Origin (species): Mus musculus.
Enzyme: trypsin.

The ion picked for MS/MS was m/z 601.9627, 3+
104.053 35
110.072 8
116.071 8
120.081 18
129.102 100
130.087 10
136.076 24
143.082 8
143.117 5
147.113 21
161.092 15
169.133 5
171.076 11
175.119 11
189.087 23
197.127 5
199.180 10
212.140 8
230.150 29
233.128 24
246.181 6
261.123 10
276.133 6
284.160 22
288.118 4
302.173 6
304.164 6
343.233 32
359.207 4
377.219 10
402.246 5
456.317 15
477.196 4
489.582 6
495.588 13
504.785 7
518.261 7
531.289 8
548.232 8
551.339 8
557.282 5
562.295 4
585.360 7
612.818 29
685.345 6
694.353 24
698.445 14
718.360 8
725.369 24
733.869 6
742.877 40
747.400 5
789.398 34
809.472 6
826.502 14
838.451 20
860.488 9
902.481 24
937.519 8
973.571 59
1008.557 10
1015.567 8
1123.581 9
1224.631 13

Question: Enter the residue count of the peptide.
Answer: It contains 15 residues.

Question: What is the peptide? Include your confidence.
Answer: TSMPYTDAVIH[+57.0215]EVQR - 0.90

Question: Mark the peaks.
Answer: 175.119 y1+ +R, 402.246 y3+ +VQ, 531.289 y4+ +E, 725.369 y5+ +H[+57.0215], 838.451 y6+ +I, 937.519 y7+ +V, 1008.557 y8+ +A, 504.785 y8++, 1123.581 y9+ +D, 562.295 y9++, 1224.631 y10+ +T, 612.818 y10++, 694.353 y11++ +Y, 742.877 y12++ +P, 495.588 y12+++, 189.087 b2+ +TS, 685.345 y11-H2O++, 733.869 y12-H2O++, 171.076 b2-H2O+, 161.092 a2+, 288.118 internal TDA, 477.196 internal PYTD, 548.232 internal PYTDA, 104.053 immonium M, 110.072 immonium H, 136.076 immonium Y